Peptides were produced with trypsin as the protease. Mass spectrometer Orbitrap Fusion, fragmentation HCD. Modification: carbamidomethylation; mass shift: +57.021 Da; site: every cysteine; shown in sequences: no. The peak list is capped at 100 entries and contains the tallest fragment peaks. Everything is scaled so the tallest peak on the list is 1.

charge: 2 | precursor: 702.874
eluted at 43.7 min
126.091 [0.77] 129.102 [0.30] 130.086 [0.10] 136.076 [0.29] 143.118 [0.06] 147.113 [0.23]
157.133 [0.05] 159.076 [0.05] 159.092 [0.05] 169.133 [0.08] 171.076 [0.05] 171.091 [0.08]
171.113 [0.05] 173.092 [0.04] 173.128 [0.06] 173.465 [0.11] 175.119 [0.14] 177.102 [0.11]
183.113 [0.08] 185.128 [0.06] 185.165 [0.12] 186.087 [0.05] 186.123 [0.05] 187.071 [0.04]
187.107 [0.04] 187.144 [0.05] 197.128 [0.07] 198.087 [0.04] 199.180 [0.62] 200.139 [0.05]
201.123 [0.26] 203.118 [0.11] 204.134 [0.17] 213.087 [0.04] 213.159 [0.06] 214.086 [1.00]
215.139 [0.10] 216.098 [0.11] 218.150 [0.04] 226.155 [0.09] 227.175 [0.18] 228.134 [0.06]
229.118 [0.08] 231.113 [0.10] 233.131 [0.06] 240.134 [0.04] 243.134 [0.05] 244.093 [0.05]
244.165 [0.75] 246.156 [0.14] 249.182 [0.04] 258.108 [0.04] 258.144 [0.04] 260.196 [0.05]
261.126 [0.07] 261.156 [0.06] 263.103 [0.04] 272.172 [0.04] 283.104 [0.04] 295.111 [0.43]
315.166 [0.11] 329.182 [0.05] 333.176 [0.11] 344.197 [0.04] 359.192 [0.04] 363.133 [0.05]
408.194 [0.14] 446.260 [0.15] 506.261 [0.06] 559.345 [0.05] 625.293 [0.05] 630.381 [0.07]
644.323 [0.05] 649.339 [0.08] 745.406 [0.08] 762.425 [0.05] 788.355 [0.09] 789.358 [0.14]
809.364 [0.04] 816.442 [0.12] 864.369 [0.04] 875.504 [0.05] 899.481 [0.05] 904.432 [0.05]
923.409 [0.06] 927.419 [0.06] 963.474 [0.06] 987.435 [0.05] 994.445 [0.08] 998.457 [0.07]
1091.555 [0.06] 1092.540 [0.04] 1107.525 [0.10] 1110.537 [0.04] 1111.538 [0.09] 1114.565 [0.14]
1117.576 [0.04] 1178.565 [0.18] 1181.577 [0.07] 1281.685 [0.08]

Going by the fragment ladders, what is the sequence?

The precursor, m/z 702.874 with charge state 2+, has neutral mass 1403.733 Da.

The y ladder begins at 19.018 (water plus a proton) and is read from the C-terminus:
y1 147.113: +128.095 = K
y2 204.134: +57.021 = G
y3 333.176: +129.042 = E
y4 446.260: +113.084 = L/I
y5 559.345: +113.085 = L/I
y6 630.381: +71.036 = A
y7 745.406: +115.025 = D
y8 816.442: +71.036 = A
y9 963.474: +147.032 = M(+15.99)
y? 1178.565: +215.091 = a gap, perhaps N + T, or Q + S
What is left from the last y ion to MH+: 226.18 = tentatively L/I + L/I

These singly charged ions give only part of the sequence: {226.18}{215.091}M[+15.9949]ADALLEGK. L stands for leucine or isoleucine, which have the same mass.

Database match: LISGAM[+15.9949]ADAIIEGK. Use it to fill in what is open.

- LI: calculated 226.168, observed 226.18
- SGA: calculated 215.091, observed 215.091
Whole peptide: calculated 1403.733 Da, measured 1403.733.

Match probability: 0.99
Fragment matches:
y1 +K	147.113
y2 +G	204.134
y3 +E	333.176
y4 +I	446.260
y5 +I	559.345
y6 +A	630.381
y7 +D	745.406
y8 +A	816.442
y9 +M[+15.9949]	963.474
y12 +SGA	1178.565
b2 +LI	227.175
y1-H2O	129.102
y1-NH3	130.086
y2-H2O	186.123
y2-NH3	187.107
y3-H2O	315.166
y9-CH4SO	899.481
y12-CH4SO	1114.565
a2	199.180
int SGA-H2O	198.087
int SGA	216.098
int ISG-H2O	240.134
int ADA	258.108
int ISG	258.144
int ISGA	329.182
int SGAM[+15.9949]	363.133